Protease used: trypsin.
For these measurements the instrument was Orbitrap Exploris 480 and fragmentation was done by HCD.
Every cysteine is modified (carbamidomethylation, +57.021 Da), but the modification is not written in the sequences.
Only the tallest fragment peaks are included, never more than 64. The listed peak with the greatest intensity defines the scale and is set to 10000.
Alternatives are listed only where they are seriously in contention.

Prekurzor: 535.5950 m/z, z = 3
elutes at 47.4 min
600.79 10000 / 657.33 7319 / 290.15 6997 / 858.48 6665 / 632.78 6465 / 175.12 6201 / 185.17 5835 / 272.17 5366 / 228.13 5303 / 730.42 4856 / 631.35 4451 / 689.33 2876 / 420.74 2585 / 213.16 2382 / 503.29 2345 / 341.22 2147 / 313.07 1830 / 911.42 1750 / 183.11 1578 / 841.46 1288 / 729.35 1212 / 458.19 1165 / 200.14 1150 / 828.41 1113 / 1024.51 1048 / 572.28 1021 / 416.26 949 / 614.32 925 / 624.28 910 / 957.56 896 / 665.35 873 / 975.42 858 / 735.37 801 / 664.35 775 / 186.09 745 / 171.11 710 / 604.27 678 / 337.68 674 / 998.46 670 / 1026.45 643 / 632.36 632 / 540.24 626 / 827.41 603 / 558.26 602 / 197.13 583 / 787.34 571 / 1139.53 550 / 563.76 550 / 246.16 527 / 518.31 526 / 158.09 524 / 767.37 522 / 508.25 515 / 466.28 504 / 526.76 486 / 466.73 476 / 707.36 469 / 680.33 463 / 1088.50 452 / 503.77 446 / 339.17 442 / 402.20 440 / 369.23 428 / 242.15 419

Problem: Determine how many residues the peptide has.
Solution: Number of residues: 14.

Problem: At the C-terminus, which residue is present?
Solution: That is arginine (R).

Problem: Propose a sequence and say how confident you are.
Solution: AGVLGQM[+15.9949]EELRDDR
Probability correct: 99%

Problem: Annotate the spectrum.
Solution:
  158.09 y1-NH3
  175.12 y1
  200.14 a3
  228.13 b3
  290.15 y2
  337.68 y5 2+
  341.22 b4
  402.20 y6 2+
  466.73 y7 2+
  508.25 y8-CH4SO 2+
  540.24 y8 2+
  572.28 y9-CH4SO 2+
  600.79 y10-CH4SO 2+
  604.27 y9 2+
  624.28 y10-NH3 2+
  632.78 y10 2+
  657.33 y5-NH3
  689.33 y11 2+
  735.37 y13-CH4SO 2+
  767.37 y13 2+
Further peaks fit a co-eluting peptide: IVQVQSGIAR, 2+, precursor 535.82. Ions: b2 213.16, y2 246.16, y4 416.26, y5 503.29, y6 631.35, y7 730.42, y8 858.48